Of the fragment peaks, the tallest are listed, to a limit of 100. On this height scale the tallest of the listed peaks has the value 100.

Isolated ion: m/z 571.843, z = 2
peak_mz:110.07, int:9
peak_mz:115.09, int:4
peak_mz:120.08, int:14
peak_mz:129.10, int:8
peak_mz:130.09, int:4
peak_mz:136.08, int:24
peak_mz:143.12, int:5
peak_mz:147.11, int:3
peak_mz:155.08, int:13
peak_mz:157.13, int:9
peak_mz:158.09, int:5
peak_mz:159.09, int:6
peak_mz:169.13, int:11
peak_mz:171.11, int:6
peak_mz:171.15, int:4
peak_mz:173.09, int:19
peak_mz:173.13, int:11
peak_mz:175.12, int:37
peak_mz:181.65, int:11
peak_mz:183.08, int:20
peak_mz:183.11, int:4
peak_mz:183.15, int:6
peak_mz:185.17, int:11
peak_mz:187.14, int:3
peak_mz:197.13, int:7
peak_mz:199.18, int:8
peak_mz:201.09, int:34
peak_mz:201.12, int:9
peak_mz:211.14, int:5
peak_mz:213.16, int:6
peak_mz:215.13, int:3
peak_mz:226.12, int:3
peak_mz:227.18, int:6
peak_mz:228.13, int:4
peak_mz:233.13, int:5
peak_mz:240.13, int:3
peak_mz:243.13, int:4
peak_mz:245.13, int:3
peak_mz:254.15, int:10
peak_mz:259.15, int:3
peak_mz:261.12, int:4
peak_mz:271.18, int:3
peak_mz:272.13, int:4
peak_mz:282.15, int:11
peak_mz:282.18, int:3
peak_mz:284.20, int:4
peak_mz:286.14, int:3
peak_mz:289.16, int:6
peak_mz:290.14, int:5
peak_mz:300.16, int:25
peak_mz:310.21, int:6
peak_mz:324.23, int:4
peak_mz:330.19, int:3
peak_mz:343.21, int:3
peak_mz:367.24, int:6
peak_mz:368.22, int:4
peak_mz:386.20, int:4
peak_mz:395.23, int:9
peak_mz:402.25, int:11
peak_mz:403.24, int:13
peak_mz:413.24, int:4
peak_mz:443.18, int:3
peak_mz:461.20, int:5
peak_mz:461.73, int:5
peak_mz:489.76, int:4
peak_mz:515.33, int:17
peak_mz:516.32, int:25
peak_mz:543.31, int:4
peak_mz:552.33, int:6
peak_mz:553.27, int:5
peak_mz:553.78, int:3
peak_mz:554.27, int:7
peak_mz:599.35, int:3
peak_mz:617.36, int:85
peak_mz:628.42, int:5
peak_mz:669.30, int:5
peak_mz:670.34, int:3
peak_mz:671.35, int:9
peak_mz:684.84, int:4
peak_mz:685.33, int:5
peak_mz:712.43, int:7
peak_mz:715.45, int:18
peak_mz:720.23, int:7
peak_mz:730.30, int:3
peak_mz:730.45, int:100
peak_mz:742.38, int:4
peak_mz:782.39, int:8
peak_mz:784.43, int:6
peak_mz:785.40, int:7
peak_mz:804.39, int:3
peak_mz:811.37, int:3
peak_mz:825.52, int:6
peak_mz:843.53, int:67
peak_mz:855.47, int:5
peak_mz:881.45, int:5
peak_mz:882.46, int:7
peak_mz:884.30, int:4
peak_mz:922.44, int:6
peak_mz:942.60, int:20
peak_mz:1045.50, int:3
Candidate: EAVLLTLLDR (confident)
Modified residues: none | Formula: C51H91N13O16 | Monoisotopic mass: 1141.6707 Da | Backbone bonds with an ion: 7 of 9 | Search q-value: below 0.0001 | Source protein: HTH-type transcriptional regulator EthR (ethR, P9WMC1) | Species: Mycobacterium tuberculosis | Precursor neutral mass: 1141.671 Da | Order not fixed by the main ion series: E1-A2
Fragment annotation:
175.12 y1
290.14 y2
516.32 y4
617.36 y5
730.45 y6
843.53 y7
942.60 y8
201.09 b2
300.16 b3
413.24 b4
158.09 y1-NH3
272.13 y2-H2O
386.20 y3-NH3
599.35 y5-H2O
712.43 y6-H2O
825.52 y7-H2O
183.08 b2-H2O
282.15 b3-H2O
395.23 b4-H2O
173.09 a2
143.12 internal AV-CO
171.11 internal AV
185.17 internal VL-CO
199.18 internal LL-CO
213.16 internal VL
227.18 internal LL
284.20 internal AVL

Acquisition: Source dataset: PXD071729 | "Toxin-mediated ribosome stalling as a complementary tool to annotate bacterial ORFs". Species sampled: Mycobacterium tuberculosis H37Rv. Digestion protease: trypsin. What were the spectra measured on? Orbitrap Eclipse.